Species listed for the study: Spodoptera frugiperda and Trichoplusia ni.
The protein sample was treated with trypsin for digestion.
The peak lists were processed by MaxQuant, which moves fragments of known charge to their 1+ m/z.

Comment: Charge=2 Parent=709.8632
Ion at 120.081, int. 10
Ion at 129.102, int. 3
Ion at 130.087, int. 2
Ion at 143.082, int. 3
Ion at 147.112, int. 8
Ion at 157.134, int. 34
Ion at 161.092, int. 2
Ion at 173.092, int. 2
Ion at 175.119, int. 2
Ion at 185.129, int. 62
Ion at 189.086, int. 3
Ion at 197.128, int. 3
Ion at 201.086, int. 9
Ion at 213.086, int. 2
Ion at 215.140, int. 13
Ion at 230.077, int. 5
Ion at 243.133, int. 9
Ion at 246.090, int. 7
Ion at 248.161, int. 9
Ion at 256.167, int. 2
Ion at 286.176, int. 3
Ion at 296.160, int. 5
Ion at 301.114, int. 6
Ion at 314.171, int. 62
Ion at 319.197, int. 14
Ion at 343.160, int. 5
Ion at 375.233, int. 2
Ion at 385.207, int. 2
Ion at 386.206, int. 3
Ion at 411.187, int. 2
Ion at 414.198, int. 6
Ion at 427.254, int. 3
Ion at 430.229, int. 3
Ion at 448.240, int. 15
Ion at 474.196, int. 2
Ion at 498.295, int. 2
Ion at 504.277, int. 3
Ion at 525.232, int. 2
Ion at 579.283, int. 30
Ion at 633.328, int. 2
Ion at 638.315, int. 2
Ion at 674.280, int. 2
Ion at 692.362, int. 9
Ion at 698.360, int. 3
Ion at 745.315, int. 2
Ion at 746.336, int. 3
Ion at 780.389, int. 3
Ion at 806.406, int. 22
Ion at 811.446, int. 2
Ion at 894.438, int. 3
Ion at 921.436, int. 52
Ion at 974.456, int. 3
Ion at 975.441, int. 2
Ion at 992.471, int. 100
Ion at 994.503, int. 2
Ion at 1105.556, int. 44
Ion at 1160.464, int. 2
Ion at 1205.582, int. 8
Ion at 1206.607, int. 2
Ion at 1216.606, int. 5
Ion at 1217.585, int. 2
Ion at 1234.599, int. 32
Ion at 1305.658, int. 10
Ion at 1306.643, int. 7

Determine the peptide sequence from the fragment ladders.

Neutral mass 1417.712 Da (precursor m/z 709.8632, 2+).

Reading from the C-terminal end, the y series starts at water plus a proton (19.018):
y1 147.112: +128.094 = K
y2 248.161: +101.049 = T
y3 319.197: +71.036 = A
y4 448.240: +129.043 = E
y5 579.283: +131.043 = M
y6 692.362: +113.079 = L/I
y7 806.406: +114.044 = N
y8 921.436: +115.030 = D
y9 992.471: +71.035 = A
y10 1105.556: +113.085 = L/I
y11 1234.599: +129.043 = E
The whole peptide (MH+) lies 184.12 above the last y ion, matching a gap (could be A + L/I, in either order)

Series: b; read from: N-terminus; start: a proton (1.007):
b2 185.129: +184.122 = a gap (could be A + L/I, in either order)
b3 314.171: +129.042 = E
b4 427.254: +113.083 = L/I
b5 498.295: +71.041 = A

Sequence with mass gaps: [184.122 Da]ELADNLMEATK. I and L are not distinguished.

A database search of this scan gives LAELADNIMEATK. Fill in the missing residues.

184.122: LA, 184.121 by calculation
Whole peptide: calculated 1417.712 Da, measured 1417.712.

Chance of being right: 0.99
Assignments:
129.102  y1-H2O
130.087  y1-NH3
147.112  y1
157.134  a2
173.092  internal-AT
185.129  b2
201.086  internal-AE
215.140  internal-EL-CO
230.077  internal-DN
243.133  internal-EL
248.161  y2
286.176  a3
296.160  b3-H2O
301.114  internal-ADN
314.171  b3
319.197  y3
343.160  internal-DNI
385.207  internal-AELA
414.198  internal-LADN
427.254  b4
430.229  y4-H2O
448.240  y4
498.295  b5
579.283  y5
692.362  y6
806.406  y7
921.436  y8
974.456  y9-H2O
975.441  y9-NH3
992.471  y9
1105.556  y10
1234.599  y11